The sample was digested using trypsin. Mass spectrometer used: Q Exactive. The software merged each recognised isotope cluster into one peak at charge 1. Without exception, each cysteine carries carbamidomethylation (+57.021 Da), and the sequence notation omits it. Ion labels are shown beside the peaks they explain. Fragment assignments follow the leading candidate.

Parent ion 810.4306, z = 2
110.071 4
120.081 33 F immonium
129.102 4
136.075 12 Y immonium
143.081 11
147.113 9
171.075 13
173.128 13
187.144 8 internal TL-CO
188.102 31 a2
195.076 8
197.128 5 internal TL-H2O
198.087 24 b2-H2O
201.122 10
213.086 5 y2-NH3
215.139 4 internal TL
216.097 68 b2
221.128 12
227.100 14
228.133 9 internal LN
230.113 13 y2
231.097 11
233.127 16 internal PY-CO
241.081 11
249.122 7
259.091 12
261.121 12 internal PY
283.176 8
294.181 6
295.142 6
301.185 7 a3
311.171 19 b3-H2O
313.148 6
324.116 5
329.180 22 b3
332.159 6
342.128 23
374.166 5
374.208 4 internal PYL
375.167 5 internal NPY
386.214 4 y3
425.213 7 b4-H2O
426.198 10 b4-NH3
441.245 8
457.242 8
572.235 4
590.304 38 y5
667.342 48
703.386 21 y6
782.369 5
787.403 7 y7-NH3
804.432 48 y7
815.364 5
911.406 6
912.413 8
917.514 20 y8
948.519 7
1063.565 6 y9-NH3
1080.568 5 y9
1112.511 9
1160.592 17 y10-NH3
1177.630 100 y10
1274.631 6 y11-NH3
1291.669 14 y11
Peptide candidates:
1) NTLNPYLTIGFRPN | 50%
2) NTLNPYLTLGFRPN | 50%
The I/L forms fit the peaks equally well.
Measured neutral mass: 1618.847 Da